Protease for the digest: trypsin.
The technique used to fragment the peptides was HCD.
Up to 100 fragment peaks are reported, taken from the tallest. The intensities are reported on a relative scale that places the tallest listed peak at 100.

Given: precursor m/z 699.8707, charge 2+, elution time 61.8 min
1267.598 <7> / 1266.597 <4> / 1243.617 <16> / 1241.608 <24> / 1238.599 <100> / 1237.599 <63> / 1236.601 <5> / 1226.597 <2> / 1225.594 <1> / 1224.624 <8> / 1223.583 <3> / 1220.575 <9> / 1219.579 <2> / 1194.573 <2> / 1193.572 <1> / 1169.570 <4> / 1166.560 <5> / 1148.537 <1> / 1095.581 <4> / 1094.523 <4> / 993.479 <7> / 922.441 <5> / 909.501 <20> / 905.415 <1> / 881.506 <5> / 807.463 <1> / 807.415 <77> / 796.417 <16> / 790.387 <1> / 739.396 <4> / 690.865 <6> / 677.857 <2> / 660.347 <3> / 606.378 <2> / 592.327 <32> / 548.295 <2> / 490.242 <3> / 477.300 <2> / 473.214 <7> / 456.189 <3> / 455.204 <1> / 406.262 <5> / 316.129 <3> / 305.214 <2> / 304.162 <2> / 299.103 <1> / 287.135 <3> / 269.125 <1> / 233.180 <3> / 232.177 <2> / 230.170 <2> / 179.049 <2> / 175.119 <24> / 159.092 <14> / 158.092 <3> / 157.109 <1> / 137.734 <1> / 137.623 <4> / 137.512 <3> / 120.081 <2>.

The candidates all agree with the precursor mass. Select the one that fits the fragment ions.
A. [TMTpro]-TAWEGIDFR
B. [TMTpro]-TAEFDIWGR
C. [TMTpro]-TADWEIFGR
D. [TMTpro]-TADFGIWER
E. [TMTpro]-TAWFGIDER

Candidate D, [TMTpro]-TADFGIWER. Per candidate, the matched b and y ions number 7 for A, 6 for B, 8 for C, 15 for D and 8 for E.

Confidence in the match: 0.99
Annotated peaks: 175.12 y1 | 304.16 y2 | 490.24 y3 | 660.35 y5 | 807.42 y6 | 922.44 y7 | 993.48 y8 | 406.26 b1 | 477.30 b2 | 592.33 b3 | 739.40 b4 | 796.42 b5 | 909.50 b6 | 1095.58 b7 | 1224.62 b8 | 157.11 y1-H2O | 158.09 y1-NH3 | 287.14 y2-NH3 | 473.21 y3-NH3 | 790.39 y6-NH3 | 905.42 y7-NH3 | 881.51 a6 | 690.87 prec-H2O(2+) | 316.13 int(WE) | 120.08 immonium F | 159.09 immonium W | 305.21 whole tag